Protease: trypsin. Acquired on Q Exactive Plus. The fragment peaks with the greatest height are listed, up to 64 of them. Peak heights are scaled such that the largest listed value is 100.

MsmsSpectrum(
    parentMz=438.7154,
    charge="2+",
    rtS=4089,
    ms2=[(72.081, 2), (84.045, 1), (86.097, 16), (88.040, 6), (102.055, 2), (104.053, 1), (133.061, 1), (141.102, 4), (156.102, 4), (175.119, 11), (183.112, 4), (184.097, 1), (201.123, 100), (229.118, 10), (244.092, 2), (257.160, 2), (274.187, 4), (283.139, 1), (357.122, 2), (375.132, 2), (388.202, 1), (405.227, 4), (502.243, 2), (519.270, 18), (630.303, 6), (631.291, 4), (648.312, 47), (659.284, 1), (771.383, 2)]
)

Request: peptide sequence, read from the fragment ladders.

The precursor, m/z 438.7154 with charge state 2+, has neutral mass 875.416 Da.

y ladder, read from the C-terminal end, beginning with water plus a proton (19.018):
y1 175.119: +156.101 = R
y2 274.187: +99.068 = V
y3 405.227: +131.040 = M
y4 519.270: +114.043 = N
y5 648.312: +129.042 = E
Step from the last y ion to MH+: 228.11 = tentatively D + L/I, or E + V, or M + P, order unknown

What the steps support is [228.11]ENMVR; they leave the rest open.

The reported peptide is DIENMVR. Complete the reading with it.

DI accounts for the 228.11 gap (calc. 228.111).
Peptide mass: 875.417 Da (calculated).

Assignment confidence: near certain, 99%
Assignments:
ion	m/z
V immonium	72.081
E-H2O immonium	84.045
L/I immonium	86.097
a1	88.040
E immonium	102.055
M immonium	104.053
y1	175.119
a2	201.123
b2	229.118
internal EN	244.092
y2-NH3	257.160
y2	274.187
internal ENM-H2O	357.122
internal ENM	375.132
y3-NH3	388.202
y3	405.227
y4-NH3	502.243
y4	519.270
y5-H2O	630.303
y5-NH3	631.291
y5	648.312